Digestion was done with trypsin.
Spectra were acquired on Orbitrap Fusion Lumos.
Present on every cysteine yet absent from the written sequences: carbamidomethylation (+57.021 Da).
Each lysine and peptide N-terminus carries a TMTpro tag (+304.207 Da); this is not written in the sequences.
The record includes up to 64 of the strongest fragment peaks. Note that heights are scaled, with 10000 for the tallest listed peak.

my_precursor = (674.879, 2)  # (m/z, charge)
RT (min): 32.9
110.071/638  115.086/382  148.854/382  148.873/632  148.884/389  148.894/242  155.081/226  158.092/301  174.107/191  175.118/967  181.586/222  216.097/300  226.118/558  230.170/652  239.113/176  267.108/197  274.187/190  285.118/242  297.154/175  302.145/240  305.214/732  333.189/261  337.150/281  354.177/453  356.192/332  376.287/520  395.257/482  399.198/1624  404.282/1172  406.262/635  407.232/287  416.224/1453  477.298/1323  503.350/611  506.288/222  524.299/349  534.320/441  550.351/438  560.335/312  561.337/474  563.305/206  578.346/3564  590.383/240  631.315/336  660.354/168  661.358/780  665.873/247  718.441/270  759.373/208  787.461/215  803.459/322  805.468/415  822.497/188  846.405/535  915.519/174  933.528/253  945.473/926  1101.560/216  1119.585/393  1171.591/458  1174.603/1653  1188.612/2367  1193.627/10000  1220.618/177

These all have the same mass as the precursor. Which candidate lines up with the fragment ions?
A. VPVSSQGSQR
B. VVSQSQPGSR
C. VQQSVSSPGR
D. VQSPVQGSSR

Best fit: B

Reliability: confident
Peak labels: 158.092 [y1-NH3] | 175.118 [y1] | 302.145 [y3-NH3] | 305.214 [whole tag] | 376.287 [a1] | 399.198 [y4-NH3] | 404.282 [b1] | 416.224 [y4] | 503.350 [b2] | 590.383 [b3] | 631.315 [y6] | 665.873 [parent-H2O++] | 718.441 [b4] | 759.373 [y7] | 787.461 [b5-H2O] | 805.468 [b5] | 846.405 [y8] | 915.519 [b6-H2O] | 933.528 [b6] | 945.473 [y9]